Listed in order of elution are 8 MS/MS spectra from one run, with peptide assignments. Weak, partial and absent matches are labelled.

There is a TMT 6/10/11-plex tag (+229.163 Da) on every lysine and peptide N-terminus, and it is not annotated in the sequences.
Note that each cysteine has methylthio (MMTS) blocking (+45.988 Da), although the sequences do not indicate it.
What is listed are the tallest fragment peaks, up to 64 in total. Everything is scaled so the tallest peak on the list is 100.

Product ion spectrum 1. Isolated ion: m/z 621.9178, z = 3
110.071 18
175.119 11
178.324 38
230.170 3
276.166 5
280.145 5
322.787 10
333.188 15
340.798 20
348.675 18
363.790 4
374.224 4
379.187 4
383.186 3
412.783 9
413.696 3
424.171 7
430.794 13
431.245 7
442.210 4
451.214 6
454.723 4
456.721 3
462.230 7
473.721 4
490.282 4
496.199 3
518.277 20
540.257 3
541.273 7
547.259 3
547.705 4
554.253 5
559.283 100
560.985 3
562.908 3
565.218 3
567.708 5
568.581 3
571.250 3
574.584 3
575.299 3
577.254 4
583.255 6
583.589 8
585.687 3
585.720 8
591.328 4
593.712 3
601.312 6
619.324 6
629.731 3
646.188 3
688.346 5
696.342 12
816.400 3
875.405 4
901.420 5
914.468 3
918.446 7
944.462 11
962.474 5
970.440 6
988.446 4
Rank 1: GSGSTSSS(ph)GCHPEGTR isolated at M+2
Reliability: very low
Alternatives: GSGSTS(ph)SSGCHPEGTR isolated at M+2 (very low); GSGSTSS(ph)SGCHPEGTR isolated at M+2 (very low)
From protein: SRSF protein kinase 3 (Srpk3, Q9Z0G2)
Peak labels for the leading candidate:
110.071 18 imm H
175.119 11 y1
178.324 38 ?
230.170 3 intact tag
276.166 5 y2
280.145 5 y5 2+
322.787 10 ?
333.188 15 y3
340.798 20 ?
348.675 18 y6 2+
363.790 4 ?
374.224 4 b2
379.187 4 ?
383.186 3 ?
412.783 9 ?
413.696 3 ?
424.171 7 ?
430.794 13 ?
431.245 7 b3
442.210 4 ?
451.214 6 ?
454.723 4 ?
456.721 3 ?
462.230 7 y4
473.721 4 ?
490.282 4 a4
496.199 3 ?
518.277 20 b4
540.257 3 ?
541.273 7 y5-H2O
547.259 3 ?
547.705 4 ?
554.253 5 ?
559.283 100 y5
560.985 3 ?
562.908 3 ?
565.218 3 ?
567.708 5 ?
568.581 3 ?
571.250 3 ?
574.584 3 ?
575.299 3 ?
577.254 4 ?
583.255 6 ?
583.589 8 ?
585.687 3 ?
585.720 8 ?
591.328 4 a5
593.712 3 ?
601.312 6 b5-H2O
619.324 6 b5
629.731 3 ?
646.188 3 ?
688.346 5 b6-H2O
696.342 12 y6
816.400 3 ?
875.405 4 ?
901.420 5 ?
914.468 3 ?
918.446 7 ?
944.462 11 ?
962.474 5 ?
970.440 6 ?
988.446 4 ?

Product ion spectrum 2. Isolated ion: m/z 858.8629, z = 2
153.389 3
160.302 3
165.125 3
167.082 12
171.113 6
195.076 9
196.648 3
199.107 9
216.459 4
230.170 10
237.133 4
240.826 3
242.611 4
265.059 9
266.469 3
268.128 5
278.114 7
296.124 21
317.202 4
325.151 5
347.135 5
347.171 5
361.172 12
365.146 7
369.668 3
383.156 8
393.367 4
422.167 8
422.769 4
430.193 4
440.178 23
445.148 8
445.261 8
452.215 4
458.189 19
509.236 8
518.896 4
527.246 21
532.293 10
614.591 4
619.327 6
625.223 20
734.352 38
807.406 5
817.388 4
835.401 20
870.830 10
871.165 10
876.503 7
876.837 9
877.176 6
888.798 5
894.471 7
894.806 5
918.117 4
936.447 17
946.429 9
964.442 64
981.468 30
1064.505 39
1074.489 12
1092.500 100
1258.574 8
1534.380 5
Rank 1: SQSSDTEQPS(ph)PTSG
Reliability: very high
Alternatives: none found
Mods: phosphorylation on S10
Explained intensity: 59%
Backbone bonds with an ion: 9 of 13
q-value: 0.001
From protein: Eukaryotic translation initiation factor 4B (Eif4b, Q8BGD9)
Peptide ends: one end was not made by the enzyme
Peak labels:
153.389 3 ?
160.302 3 ?
165.125 3 ?
167.082 12 ?
171.113 6 int. PT-CO
195.076 9 ?
196.648 3 ?
199.107 9 int. PT
216.459 4 ?
230.170 10 intact tag
237.133 4 ?
240.826 3 ?
242.611 4 ?
265.059 9 int. PS(ph)
266.469 3 ?
268.128 5 ?
278.114 7 ?
296.124 21 ?
317.202 4 b1
325.151 5 ?
347.135 5 ?
347.171 5 ?
361.172 12 y4
365.146 7 ?
369.668 3 ?
383.156 8 ?
393.367 4 ?
422.167 8 ?
422.769 4 ?
430.193 4 y5-H3PO4
440.178 23 ?
445.148 8 ?
445.261 8 b2
452.215 4 ?
458.189 19 ?
509.236 8 ?
518.896 4 ?
527.246 21 y6-H3PO4
532.293 10 b3
614.591 4 ?
619.327 6 b4
625.223 20 y6
734.352 38 b5
807.406 5 a6
817.388 4 b6-H2O
835.401 20 b6
870.830 10 ?
871.165 10 ?
876.503 7 ?
876.837 9 ?
877.176 6 ?
888.798 5 ?
894.471 7 ?
894.806 5 ?
918.117 4 ?
936.447 17 a7
946.429 9 b7-H2O
964.442 64 b7
981.468 30 ?
1064.505 39 a8
1074.489 12 b8-H2O
1092.500 100 b8
1258.574 8 b10-H3PO4
1534.380 5 ?

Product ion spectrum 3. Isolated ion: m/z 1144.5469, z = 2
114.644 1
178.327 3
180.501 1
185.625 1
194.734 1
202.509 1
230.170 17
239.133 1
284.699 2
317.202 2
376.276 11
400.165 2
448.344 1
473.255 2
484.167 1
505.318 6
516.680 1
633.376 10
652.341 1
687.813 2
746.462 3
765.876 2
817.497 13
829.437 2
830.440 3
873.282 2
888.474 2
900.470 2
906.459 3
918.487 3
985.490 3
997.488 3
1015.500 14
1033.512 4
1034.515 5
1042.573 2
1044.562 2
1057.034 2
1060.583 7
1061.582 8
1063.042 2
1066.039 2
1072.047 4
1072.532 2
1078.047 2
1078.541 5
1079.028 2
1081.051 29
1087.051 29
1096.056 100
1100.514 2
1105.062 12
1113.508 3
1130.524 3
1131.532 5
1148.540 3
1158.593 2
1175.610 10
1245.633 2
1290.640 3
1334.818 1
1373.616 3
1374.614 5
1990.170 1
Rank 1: SS(ph)SRAEAN(deam)DQDAIQEK
Reliability: high
Alternatives: none found
Mods: phosphorylation on S2 and deamidation on N8
Explained intensity: 32%
Backbone bonds with an ion: 9 of 15
From protein: Myotilin (Myot, Q9JIF9)
Peak labels:
114.644 1 ?
178.327 3 ?
180.501 1 ?
185.625 1 ?
194.734 1 ?
202.509 1 ?
230.170 17 intact tag
239.133 1 ?
284.699 2 ?
317.202 2 b1
376.276 11 y1
400.165 2 ?
448.344 1 ?
473.255 2 b3-H3PO4
484.167 1 ?
505.318 6 y2
516.680 1 ?
633.376 10 y3
652.341 1 ?
687.813 2 ?
746.462 3 y4
765.876 2 ?
817.497 13 y5
829.437 2 b6-H3PO4
830.440 3 ?
873.282 2 ?
888.474 2 ?
900.470 2 b7-H3PO4
906.459 3 ?
918.487 3 ?
985.490 3 ?
997.488 3 ?
1015.500 14 b8-H3PO4
1033.512 4 ?
1034.515 5 ?
1042.573 2 y7-H2O
1044.562 2 ?
1057.034 2 ?
1060.583 7 y7
1061.582 8 y7 iso1
1063.042 2 ?
1066.039 2 ?
1072.047 4 ?
1072.532 2 ?
1078.047 2 ?
1078.541 5 ?
1079.028 2 ?
1081.051 29 ?
1087.051 29 ?
1096.056 100 ?
1100.514 2 ?
1105.062 12 ?
1113.508 3 ?
1130.524 3 b9-H3PO4
1131.532 5 ?
1148.540 3 ?
1158.593 2 y8-NH3
1175.610 10 y8
1245.633 2 ?
1290.640 3 y9
1334.818 1 ?
1373.616 3 b11-H3PO4
1374.614 5 b11-H3PO4 iso1
1990.170 1 ?

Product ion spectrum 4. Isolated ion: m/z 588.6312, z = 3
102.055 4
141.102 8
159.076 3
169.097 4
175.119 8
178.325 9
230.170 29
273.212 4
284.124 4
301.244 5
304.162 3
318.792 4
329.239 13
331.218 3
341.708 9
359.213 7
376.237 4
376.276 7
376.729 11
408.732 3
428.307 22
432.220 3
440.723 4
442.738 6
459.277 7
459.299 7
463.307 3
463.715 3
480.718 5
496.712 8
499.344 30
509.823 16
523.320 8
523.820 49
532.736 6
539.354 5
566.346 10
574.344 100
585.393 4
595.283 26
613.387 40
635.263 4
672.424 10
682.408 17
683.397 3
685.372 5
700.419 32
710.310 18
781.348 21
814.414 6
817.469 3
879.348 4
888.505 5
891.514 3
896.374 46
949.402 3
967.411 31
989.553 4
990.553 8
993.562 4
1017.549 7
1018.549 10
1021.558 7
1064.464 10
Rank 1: VVANSPAN(deam)ADYQER
Reliability: very high
Alternatives: none found
Mods: deamidation on N8
Explained intensity: 53%
Backbone bonds with an ion: 13 of 13
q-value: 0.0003
Peak labels:
102.055 4 imm E
141.102 8 int. PA-CO
159.076 3 ?
169.097 4 int. PA
175.119 8 y1
178.325 9 ?
230.170 29 intact tag
273.212 4 ?
284.124 4 int. PAN(deam)
301.244 5 a1
304.162 3 y2
318.792 4 ?
329.239 13 b1
331.218 3 ?
341.708 9 ?
359.213 7 ?
376.237 4 ?
376.276 7 ?
376.729 11 ?
408.732 3 ?
428.307 22 b2
432.220 3 y3
440.723 4 ?
442.738 6 ?
459.277 7 ?
459.299 7 ?
463.307 3 ?
463.715 3 ?
480.718 5 ?
496.712 8 ?
499.344 30 b3
509.823 16 ?
523.320 8 ?
523.820 49 ?
532.736 6 y9 2+
539.354 5 ?
566.346 10 ?
574.344 100 ?
585.393 4 a4
595.283 26 y4
613.387 40 b4
635.263 4 ?
672.424 10 a5
682.408 17 b5-H2O
683.397 3 b5-NH3
685.372 5 ?
700.419 32 b5
710.310 18 y5
781.348 21 y6
814.414 6 ?
817.469 3 ?
879.348 4 y7-NH3
888.505 5 ?
891.514 3 ?
896.374 46 y7
949.402 3 y8-H2O
967.411 31 y8
989.553 4 ?
990.553 8 ?
993.562 4 ?
1017.549 7 ?
1018.549 10 ?
1021.558 7 ?
1064.464 10 y9

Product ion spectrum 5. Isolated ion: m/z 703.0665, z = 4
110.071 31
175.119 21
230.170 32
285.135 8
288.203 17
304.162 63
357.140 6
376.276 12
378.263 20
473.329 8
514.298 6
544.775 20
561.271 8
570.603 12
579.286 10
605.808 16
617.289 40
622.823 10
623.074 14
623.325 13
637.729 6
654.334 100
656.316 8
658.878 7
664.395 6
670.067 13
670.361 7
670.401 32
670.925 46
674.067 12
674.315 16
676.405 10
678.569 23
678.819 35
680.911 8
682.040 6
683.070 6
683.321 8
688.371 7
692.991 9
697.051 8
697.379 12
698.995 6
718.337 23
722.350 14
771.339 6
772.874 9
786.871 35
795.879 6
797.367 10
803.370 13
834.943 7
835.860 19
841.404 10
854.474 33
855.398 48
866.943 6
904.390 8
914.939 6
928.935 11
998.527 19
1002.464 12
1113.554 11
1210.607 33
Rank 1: SELEREDS(ph)TANEHFHTPTDER
Reliability: moderate
Alternatives: S(ph)ELEREDSTANEHFHTPTDER (very low); SELEREDST(ph)ANEHFHTPTDER (very low)
Peak labels for the leading candidate:
110.071 31 imm H
175.119 21 y1
230.170 32 intact tag
285.135 8 ?
288.203 17 ?
304.162 63 y2
357.140 6 ?
376.276 12 ?
378.263 20 ?
473.329 8 ?
514.298 6 ?
544.775 20 b7 2+
561.271 8 ?
570.603 12 ?
579.286 10 b8-H3PO4 2+
605.808 16 ?
617.289 40 y5
622.823 10 ?
623.074 14 ?
623.325 13 ?
637.729 6 ?
654.334 100 ?
656.316 8 ?
658.878 7 ?
664.395 6 ?
670.067 13 ?
670.361 7 b4-H2O
670.401 32 ?
670.925 46 ?
674.067 12 ?
674.315 16 ?
676.405 10 ?
678.569 23 p-H3PO4 4+
678.819 35 p-H3PO4 4+ iso1
680.911 8 ?
682.040 6 ?
683.070 6 ?
683.321 8 ?
688.371 7 b4
692.991 9 ?
697.051 8 ?
697.379 12 ?
698.995 6 ?
718.337 23 y6
722.350 14 b11-H3PO4 2+
771.339 6 b11 2+
772.874 9 ?
786.871 35 b12-H3PO4 2+
795.879 6 ?
797.367 10 ?
803.370 13 ?
834.943 7 ?
835.860 19 b12 2+
841.404 10 ?
854.474 33 ?
855.398 48 y7
866.943 6 ?
904.390 8 b13 2+
914.939 6 ?
928.935 11 b14-H3PO4 2+
998.527 19 ?
1002.464 12 y8
1113.554 11 ?
1210.607 33 ?

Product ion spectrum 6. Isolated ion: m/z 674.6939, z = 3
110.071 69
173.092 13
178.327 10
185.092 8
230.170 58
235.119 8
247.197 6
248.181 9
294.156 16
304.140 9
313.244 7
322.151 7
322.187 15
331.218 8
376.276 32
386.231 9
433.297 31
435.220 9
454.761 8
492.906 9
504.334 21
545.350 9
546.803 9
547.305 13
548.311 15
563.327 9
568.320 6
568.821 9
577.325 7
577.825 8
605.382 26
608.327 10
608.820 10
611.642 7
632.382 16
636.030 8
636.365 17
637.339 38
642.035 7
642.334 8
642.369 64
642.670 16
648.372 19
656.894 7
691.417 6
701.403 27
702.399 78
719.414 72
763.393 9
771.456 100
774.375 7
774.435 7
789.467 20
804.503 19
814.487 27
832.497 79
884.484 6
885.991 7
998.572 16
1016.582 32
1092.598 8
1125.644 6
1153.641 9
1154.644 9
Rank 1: TTLSSIPSHPS(ph)TAGK
Reliability: very high
Alternatives: none found
Mods: phosphorylation on S11
Explained intensity: 63%
Backbone bonds with an ion: 11 of 14
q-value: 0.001
Peptide ends: one end was not made by the enzyme
Peak labels:
110.071 69 imm H
173.092 13 int. TA
178.327 10 ?
185.092 8 int. PS
230.170 58 intact tag
235.119 8 int. HP
247.197 6 ?
248.181 9 ?
294.156 16 ?
304.140 9 int. PSH-H2O
313.244 7 ?
322.151 7 int. PSH
322.187 15 ?
331.218 8 b1
376.276 32 y1
386.231 9 y6-H3PO4 2+
433.297 31 y2
435.220 9 y6 2+
454.761 8 y7-H3PO4 2+
492.906 9 ?
504.334 21 y3
545.350 9 b3
546.803 9 y9-H3PO4 2+
547.305 13 ?
548.311 15 ?
563.327 9 ?
568.320 6 b9-H2O 2+
568.821 9 ?
577.325 7 b9 2+
577.825 8 b9 2+ iso1
605.382 26 y4
608.327 10 ?
608.820 10 ?
611.642 7 ?
632.382 16 b4
636.030 8 ?
636.365 17 ?
637.339 38 ?
642.035 7 p-H3PO4 3+
642.334 8 ?
642.369 64 ?
642.670 16 ?
648.372 19 ?
656.894 7 ?
691.417 6 a5
701.403 27 b5-H2O
702.399 78 ?
719.414 72 b5
763.393 9 ?
771.456 100 y6-H3PO4
774.375 7 ?
774.435 7 ?
789.467 20 ?
804.503 19 a6
814.487 27 b6-H2O
832.497 79 b6
884.484 6 ?
885.991 7 ?
998.572 16 b8-H2O
1016.582 32 b8
1092.598 8 y9-H3PO4
1125.644 6 a9
1153.641 9 b9
1154.644 9 b9 iso1

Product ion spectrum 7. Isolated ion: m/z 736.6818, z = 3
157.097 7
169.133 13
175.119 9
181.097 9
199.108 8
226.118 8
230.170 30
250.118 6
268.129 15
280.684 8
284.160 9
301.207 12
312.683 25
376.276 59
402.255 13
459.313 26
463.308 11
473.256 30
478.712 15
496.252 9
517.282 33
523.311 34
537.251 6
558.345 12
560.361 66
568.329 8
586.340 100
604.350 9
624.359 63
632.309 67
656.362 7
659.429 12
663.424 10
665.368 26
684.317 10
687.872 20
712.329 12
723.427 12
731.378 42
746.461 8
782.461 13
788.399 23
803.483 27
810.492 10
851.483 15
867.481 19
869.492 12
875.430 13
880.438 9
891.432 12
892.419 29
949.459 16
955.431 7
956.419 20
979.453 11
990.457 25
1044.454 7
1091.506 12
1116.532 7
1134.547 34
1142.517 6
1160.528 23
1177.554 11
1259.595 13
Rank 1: SSS(ph)LPVSPTSPM(ox)SQYASR isolated at M+1
Reliability: very low
Alternatives: SS(ph)SLPVSPTSPM(ox)SQYASR isolated at M+1 (very low); S(ph)SSLPVSPTSPM(ox)SQYASR isolated at M+1 (very low)
Peak labels for the leading candidate:
157.097 7 ?
169.133 13 ?
175.119 9 y1
181.097 9 ?
199.108 8 ?
226.118 8 ?
230.170 30 intact tag
250.118 6 ?
268.129 15 ?
280.684 8 ?
284.160 9 ?
301.207 12 ?
312.683 25 ?
376.276 59 ?
402.255 13 ?
459.313 26 ?
463.308 11 ?
473.256 30 b3-H3PO4
478.712 15 ?
496.252 9 y4
517.282 33 ?
523.311 34 ?
537.251 6 ?
558.345 12 ?
560.361 66 ?
568.329 8 ?
586.340 100 b4-H3PO4
604.350 9 ?
624.359 63 ?
632.309 67 ?
656.362 7 ?
659.429 12 ?
663.424 10 ?
665.368 26 ?
684.317 10 b4
687.872 20 ?
712.329 12 ?
723.427 12 ?
731.378 42 ?
746.461 8 ?
782.461 13 b6-H3PO4
788.399 23 ?
803.483 27 ?
810.492 10 ?
851.483 15 ?
867.481 19 ?
869.492 12 b7-H3PO4
875.430 13 ?
880.438 9 b6
891.432 12 y8-CH4SO
892.419 29 ?
949.459 16 b7-H2O
955.431 7 y8
956.419 20 ?
979.453 11 ?
990.457 25 ?
1044.454 7 ?
1091.506 12 ?
1116.532 7 ?
1134.547 34 ?
1142.517 6 ?
1160.528 23 ?
1177.554 11 ?
1259.595 13 ?

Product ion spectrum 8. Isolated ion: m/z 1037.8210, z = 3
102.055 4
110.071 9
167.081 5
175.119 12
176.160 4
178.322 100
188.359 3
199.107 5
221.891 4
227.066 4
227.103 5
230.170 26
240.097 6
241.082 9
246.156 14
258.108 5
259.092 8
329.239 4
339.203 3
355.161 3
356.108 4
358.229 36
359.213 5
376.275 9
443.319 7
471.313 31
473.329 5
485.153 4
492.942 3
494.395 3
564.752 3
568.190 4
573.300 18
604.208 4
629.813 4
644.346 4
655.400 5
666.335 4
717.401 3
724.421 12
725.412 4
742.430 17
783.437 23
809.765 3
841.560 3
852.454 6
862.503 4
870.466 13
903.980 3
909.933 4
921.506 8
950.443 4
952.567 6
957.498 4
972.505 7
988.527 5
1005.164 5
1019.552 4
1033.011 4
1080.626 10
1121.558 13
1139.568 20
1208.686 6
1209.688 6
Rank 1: QIPSSPLQQPAS(ph)PNHPGDS(ph)PLPTEAR isolated at M+1
Reliability: moderate
Alternatives: QIPSSPLQQPAS(ph)PN(deam)HPGDS(ph)PLPTEAR (very low)
From protein: Supervillin (Svil, Q8K4L3)
Peak labels for the leading candidate:
102.055 4 imm E
110.071 9 imm H
167.081 5 ?
175.119 12 y1
176.160 4 ?
178.322 100 ?
188.359 3 ?
199.107 5 int. PT
221.891 4 ?
227.066 4 ?
227.103 5 ?
230.170 26 intact tag
240.097 6 ?
241.082 9 ?
246.156 14 y2
258.108 5 ?
259.092 8 ?
329.239 4 ?
339.203 3 int. PLQ
355.161 3 ?
356.108 4 ?
358.229 36 b1
359.213 5 ?
376.275 9 ?
443.319 7 a2
471.313 31 b2
473.329 5 ?
485.153 4 ?
492.942 3 ?
494.395 3 ?
564.752 3 ?
568.190 4 ?
573.300 18 y5
604.208 4 ?
629.813 4 y12-H3PO4 2+
644.346 4 ?
655.400 5 b4
666.335 4 ?
717.401 3 ?
724.421 12 b5-H2O
725.412 4 ?
742.430 17 b5
783.437 23 y7
809.765 3 ?
841.560 3 ?
852.454 6 y8-H3PO4
862.503 4 ?
870.466 13 ?
903.980 3 ?
909.933 4 ?
921.506 8 ?
950.443 4 y8
952.567 6 b7
957.498 4 ?
972.505 7 ?
988.527 5 ?
1005.164 5 ?
1019.552 4 ?
1033.011 4 ?
1080.626 10 b8
1121.558 13 y11-H3PO4
1139.568 20 ?
1208.686 6 b9
1209.688 6 b9 iso1

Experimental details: The sample was prepared from Mus musculus. The sample: strain: C57BL/6J; material: quadriceps muscle; extract: TiO2 phosphopeptide enrichment (acetyl-lysine flow-through); sex: male; mixed groups: young, aged, aged + Corylin, pooled reference. Digestion was done with trypsin. Tandem mass spectra were obtained on Orbitrap Fusion Lumos.